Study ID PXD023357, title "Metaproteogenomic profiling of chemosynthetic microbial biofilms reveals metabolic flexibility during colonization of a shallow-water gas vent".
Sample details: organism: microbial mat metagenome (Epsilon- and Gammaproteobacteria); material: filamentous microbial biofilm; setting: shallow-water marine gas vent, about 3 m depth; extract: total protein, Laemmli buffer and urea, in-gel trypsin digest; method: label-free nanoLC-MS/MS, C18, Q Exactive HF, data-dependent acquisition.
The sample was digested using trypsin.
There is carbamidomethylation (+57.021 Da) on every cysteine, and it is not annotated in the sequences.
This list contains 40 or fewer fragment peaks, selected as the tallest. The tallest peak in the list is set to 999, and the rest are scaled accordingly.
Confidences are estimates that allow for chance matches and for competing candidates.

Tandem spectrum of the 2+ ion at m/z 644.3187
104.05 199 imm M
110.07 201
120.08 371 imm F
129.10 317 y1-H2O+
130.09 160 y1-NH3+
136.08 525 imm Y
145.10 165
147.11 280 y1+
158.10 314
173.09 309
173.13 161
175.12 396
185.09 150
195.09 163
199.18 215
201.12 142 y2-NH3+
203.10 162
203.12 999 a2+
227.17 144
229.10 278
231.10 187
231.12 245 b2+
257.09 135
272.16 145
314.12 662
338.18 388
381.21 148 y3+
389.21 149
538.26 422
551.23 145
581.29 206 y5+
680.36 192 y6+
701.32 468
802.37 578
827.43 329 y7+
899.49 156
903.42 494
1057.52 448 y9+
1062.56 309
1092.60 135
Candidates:
1. MVTEFVAEYAK - 99%
Formula: C59H90N12O18S
Calculated mass: 1286.6217 Da
Bond coverage: 6 of 10
Observed mass: 1286.623 Da
Order taken from the database: M1-V2, T3-E4, A7-E8, Y9-A10